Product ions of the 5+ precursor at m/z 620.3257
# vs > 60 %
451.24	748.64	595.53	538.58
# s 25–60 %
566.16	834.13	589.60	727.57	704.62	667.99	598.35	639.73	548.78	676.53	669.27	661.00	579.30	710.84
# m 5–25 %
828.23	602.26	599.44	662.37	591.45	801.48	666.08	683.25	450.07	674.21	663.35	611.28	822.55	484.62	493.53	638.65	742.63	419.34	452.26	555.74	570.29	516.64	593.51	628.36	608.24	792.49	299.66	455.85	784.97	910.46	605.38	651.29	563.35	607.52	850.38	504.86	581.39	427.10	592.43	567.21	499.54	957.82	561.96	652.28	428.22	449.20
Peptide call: [TMTpro]-RAGGANSNVFSMFEQTQIQEFK[TMTpro]
ID confidence: very strong, 99%
Modifications: a TMTpro tag on the N-terminus and a TMTpro tag on K22
Share of listed intensity explained: 18%
Bond coverage: 6 of 21
From protein: Myosin regulatory light chain 2, ventricular/cardiac muscle isoform (MYL2, P10916)
Position in protein: 9-30
Taxon: Homo sapiens
Residues whose order the peaks leave open: R1-G3, G4-F10, S11-F13, E14-Q19
Peak identities:
  451.24 y1
  452.26 y1 M+1
  581.39 y2-NH3
  589.60 b3
  598.35 y2
  727.57 y3
  822.55 b13²⁺
  910.46 y12²⁺

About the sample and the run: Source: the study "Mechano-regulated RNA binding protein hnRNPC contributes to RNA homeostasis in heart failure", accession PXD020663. The analysed material came from Homo sapiens. Proteins were proteolysed with trypsin. Fragment spectra were generated by CID and measured on Orbitrap Fusion Lumos. Fragments were measured at unit resolution, so match them within 0.5 m/z.